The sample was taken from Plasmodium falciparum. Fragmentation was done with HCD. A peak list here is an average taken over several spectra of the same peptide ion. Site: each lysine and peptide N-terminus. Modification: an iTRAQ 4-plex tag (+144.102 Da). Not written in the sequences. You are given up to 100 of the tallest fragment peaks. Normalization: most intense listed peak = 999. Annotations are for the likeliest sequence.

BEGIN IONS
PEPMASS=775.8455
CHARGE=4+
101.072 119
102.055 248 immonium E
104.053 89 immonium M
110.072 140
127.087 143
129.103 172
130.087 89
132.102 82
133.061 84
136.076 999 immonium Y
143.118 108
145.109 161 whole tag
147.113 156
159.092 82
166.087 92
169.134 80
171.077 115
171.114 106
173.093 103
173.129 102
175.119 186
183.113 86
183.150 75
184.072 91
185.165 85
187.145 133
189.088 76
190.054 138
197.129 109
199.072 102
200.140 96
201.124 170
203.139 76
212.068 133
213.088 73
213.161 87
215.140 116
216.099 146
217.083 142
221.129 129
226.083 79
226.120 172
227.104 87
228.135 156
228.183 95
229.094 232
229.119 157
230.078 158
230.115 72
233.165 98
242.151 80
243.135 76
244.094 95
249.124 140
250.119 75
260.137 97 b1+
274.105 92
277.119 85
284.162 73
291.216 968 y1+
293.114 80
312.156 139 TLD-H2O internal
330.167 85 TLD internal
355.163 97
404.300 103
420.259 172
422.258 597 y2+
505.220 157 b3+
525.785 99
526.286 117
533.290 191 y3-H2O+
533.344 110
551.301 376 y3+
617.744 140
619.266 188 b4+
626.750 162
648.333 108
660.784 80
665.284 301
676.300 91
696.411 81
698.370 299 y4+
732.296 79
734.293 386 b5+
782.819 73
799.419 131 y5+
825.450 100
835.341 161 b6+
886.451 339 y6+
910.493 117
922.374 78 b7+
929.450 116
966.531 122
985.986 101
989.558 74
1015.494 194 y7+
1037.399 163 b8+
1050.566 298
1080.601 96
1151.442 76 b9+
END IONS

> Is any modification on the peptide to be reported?
None.

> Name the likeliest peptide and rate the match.
DMNNDTSDNTLDTINNYESTFEMK (prob. 0.99)

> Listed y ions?
y1, y2, y3, y4, y5, y6 and y7.